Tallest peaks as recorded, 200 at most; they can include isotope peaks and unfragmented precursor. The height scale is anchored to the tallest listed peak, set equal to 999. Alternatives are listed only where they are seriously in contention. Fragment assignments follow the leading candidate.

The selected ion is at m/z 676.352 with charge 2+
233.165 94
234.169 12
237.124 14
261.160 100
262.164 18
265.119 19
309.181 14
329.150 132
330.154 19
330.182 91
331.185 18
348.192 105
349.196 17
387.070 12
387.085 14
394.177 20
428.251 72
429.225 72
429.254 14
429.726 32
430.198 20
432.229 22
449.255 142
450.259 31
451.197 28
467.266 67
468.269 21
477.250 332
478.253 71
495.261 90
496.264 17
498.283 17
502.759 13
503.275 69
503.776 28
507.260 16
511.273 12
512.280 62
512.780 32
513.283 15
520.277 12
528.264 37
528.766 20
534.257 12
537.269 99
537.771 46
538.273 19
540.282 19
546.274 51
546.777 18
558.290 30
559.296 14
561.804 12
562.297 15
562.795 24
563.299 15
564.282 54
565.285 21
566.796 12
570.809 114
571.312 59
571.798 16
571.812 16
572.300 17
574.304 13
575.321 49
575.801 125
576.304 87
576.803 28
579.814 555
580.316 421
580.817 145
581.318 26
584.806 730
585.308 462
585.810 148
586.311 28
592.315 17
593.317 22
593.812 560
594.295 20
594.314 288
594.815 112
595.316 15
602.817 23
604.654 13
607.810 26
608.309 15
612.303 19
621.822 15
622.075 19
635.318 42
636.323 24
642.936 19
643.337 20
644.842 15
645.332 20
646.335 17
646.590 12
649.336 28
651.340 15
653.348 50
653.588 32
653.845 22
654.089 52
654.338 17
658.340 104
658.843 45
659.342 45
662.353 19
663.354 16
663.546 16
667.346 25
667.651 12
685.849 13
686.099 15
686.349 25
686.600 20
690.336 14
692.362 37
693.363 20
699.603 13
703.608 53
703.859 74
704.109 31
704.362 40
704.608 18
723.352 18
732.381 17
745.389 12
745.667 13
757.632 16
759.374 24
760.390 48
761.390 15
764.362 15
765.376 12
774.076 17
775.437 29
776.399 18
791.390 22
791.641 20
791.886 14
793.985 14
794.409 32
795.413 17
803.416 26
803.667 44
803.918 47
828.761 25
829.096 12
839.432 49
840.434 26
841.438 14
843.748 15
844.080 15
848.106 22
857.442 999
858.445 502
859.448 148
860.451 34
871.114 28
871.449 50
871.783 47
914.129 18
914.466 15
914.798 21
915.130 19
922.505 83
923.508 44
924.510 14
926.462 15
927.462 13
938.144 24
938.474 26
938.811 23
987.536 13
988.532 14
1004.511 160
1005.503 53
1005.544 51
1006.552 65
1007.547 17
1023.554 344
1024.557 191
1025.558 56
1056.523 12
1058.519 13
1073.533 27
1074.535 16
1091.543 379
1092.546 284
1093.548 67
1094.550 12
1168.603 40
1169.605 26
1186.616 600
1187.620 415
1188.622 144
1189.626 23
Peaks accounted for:
a2 233.17
a2 M+1 234.17
internal-TY-CO 237.12
b2 261.16
b2 M+1 262.16
internal-TY 265.12
y2 329.15
y2 M+1 330.15
b3-H2O 330.18
b3-H2O M+1 331.19
b3 348.19
b3 M+1 349.20
internal-PTTK 428.25
y7++ 429.23
internal-PTTK M+1 429.25
y7++ M+1 429.73
y3 430.20
a4 467.27
a4 M+1 468.27
b4-H2O 477.25
b4-H2O M+1 478.25
b4 495.26
b4 M+1 496.26
y8++ 502.76
b9-H2O++ 503.28
b9-H2O++ M+1 503.78
b9++ 512.28
b9++ M+1 512.78
b9++ M+2 513.28
y9-H2O++ 537.27
y9-H2O++ M+1 537.77
y9-H2O++ M+2 538.27
y4-H2O 540.28
y9++ 546.27
y9++ M+1 546.78
y4 558.29
y4 M+1 559.30
b5-H2O 574.30
b10-H2O++ 584.81
b10-H2O++ M+1 585.31
b10-H2O++ M+2 585.81
b10-H2O++ M+3 586.31
b5 592.32
b10++ 593.81
b10++ M+1 594.31
b10++ M+2 594.82
b10++ M+3 595.32
y10++ 602.82
precursor-H2O++ 667.35
internal-PTTKTY 692.36
internal-PTTKTY M+1 693.36
y6 760.39
y6 M+1 761.39
b7-H2O 776.40
b7 794.41
b7 M+1 795.41
y7-H2O 839.43
y7-H2O M+1 840.43
y7-H2O M+2 841.44
y7 857.44
y7 M+1 858.45
y7 M+2 859.45
y7 M+3 860.45
b8 922.51
b8 M+1 923.51
b8 M+2 924.51
y8 1004.51
b9-H2O 1005.54
b9-H2O M+1 1006.55
b9-H2O M+2 1007.55
b9 1023.55
b9 M+1 1024.56
b9 M+2 1025.56
y9-H2O 1073.53
y9-H2O M+1 1074.54
y9 1091.54
y9 M+1 1092.55
y9 M+2 1093.55
y9 M+3 1094.55
b10-H2O 1168.60
b10-H2O M+1 1169.61
b10 1186.62
b10 M+1 1187.62
b10 M+2 1188.62
b10 M+3 1189.63
Interpretation: FLSFPTTKTYF (99%)
Modifications: none
Molecular formula: C68H94N12O17
Monoisotopic mass: 1350.6860 Da
Share of listed intensity explained: 69%
Precursor neutral mass: 1350.689 Da

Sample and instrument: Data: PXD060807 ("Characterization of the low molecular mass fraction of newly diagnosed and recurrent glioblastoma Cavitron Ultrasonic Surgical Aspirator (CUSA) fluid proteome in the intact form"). The sample comes from Homo sapiens. Recorded for this sample: material: CUSA fluid from 5-ALA positive periphery; clinical group: newly diagnosed glioblastoma; extract: <10 kDa filtrate, intact peptides (FASP); pooling: pooled across patients. No protease was used to prepare these peptides. The peptides were measured on LTQ Orbitrap Elite.